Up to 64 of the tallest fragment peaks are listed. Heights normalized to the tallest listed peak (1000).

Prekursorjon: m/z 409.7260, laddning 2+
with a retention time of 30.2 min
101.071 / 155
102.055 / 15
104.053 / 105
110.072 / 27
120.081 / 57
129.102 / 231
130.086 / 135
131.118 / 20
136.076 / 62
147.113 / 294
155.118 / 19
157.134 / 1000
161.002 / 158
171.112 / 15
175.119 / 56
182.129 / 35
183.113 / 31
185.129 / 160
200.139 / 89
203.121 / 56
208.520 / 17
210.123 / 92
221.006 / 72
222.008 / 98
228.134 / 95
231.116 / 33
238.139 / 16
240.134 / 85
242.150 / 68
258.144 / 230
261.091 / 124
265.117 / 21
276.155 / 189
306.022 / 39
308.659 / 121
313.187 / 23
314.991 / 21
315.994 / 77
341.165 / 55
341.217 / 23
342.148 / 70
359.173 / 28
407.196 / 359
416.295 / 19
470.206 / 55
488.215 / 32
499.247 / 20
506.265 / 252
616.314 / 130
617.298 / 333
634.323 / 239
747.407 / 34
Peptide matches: {"ALQVMEK": 0.99}
Elemental formula: C35H63N9O11S | Precursor mass error: +0.8 ppm | Matched intensity: 79% | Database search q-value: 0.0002 | Protein's organism: Homo sapiens
Identified fragments: {"147.113": "y(1)", "276.155": "y(2)", "407.196": "y(3)", "506.265": "y(4)", "634.323": "y(5)", "747.407": "y(6)", "185.129": "b(2)", "313.187": "b(3)", "129.102": "y(1)-H2O", "130.086": "y(1)-NH3", "258.144": "y(2)-H2O", "616.314": "y(5)-H2O", "617.298": "y(5)-NH3", "308.659": "y(5)-H2O^2", "157.134": "a(2)", "200.139": "internal QV-CO", "203.121": "internal VM-CO", "228.134": "internal QV", "231.116": "internal VM", "242.150": "internal LQ", "261.091": "internal ME", "341.217": "internal LQV", "359.173": "internal QVM", "488.215": "internal QVME", "101.071": "immonium Q", "102.055": "immonium E", "104.053": "immonium M"}

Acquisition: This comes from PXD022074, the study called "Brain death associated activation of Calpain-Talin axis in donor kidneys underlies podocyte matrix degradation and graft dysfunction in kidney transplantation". The sample material stems from Homo sapiens. Digestion enzyme: trypsin. For these measurements the instrument was Q Exactive HF.